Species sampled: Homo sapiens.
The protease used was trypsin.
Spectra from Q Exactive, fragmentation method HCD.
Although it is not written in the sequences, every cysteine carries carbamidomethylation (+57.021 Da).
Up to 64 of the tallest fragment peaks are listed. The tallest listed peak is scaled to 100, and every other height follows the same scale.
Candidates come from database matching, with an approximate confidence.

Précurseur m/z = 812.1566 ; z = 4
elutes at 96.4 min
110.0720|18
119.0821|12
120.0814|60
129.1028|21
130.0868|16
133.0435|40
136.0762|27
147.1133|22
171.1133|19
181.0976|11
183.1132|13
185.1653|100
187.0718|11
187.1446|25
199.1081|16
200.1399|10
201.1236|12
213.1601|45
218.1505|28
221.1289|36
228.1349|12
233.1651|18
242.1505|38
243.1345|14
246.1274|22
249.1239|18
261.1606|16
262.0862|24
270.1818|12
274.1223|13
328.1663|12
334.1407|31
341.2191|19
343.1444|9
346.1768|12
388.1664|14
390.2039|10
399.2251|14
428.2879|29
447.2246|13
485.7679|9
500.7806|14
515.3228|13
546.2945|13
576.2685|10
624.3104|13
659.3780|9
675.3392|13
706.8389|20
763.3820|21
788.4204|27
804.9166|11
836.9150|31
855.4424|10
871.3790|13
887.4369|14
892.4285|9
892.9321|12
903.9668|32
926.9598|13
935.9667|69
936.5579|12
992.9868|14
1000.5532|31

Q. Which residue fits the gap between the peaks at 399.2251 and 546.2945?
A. The step is 147.0694; phenylalanine (F) has residue mass 147.0684 and matches it.

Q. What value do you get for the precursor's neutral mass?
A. 3244.597 Da, i.e. (m/z − 1.00728) × 4.

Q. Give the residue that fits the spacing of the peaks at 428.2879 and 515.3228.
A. Between the peaks lies a gap of 87.0349, matching serine (S), for which the residue mass is 87.0320.

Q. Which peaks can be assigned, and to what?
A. 147.1133 y1 | 218.1505 y2 | 428.2879 y4 | 515.3228 y5 | 1000.5532 y9 | 500.7806 y9++ | 706.8389 y12++ | 763.3820 y13++ | 836.9150 y14++ | 887.4369 y15++ | 935.9667 y16++ | 624.3104 y16+++ | 992.9868 y17++ | 213.1601 b2 | 270.1818 b3 | 399.2251 b4 | 546.2945 b5 | 659.3780 b6 | 788.4204 b7 | 129.1028 y1-H2O | 130.0868 y1-NH3 | 200.1399 y2-H2O | 201.1236 y2-NH3 | 936.5579 y9-CH4SO | 804.9166 y14-CH4SO++ | 855.4424 y15-CH4SO++ | 903.9668 y16-CH4SO++ | 926.9598 y16-H2O++ | 185.1653 a2 | 171.1133 internal PT-CO | 181.0976 internal PT-H2O | 187.0718 internal GE | 199.1081 internal PT | 221.1289 internal TF-CO | 228.1349 internal IN | 233.1651 internal FL-CO | 242.1505 internal QI | 243.1345 internal LE | 246.1274 internal CI-CO | 249.1239 internal TF | 261.1606 internal FL | 262.0862 internal TC | 274.1223 internal CI | 328.1663 internal PTF-H2O | 334.1407 internal GEF | 346.1768 internal PTF | 388.1664 internal CIN | 390.2039 internal EFL | 447.2246 internal GEFL | 110.0720 immonium H | 120.0814 immonium F | 133.0435 immonium C(cam)

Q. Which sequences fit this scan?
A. LVGEFLEVTCINPTFICDHPQIM[Oxidation]SPLAK - high, 99%

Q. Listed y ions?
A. y1, y2, y4, y5, y9, y12, y13, y14, y15, y16 and y17.

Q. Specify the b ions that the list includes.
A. b2, b3, b4, b5, b6 and b7.

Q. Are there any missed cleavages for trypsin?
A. No site was missed.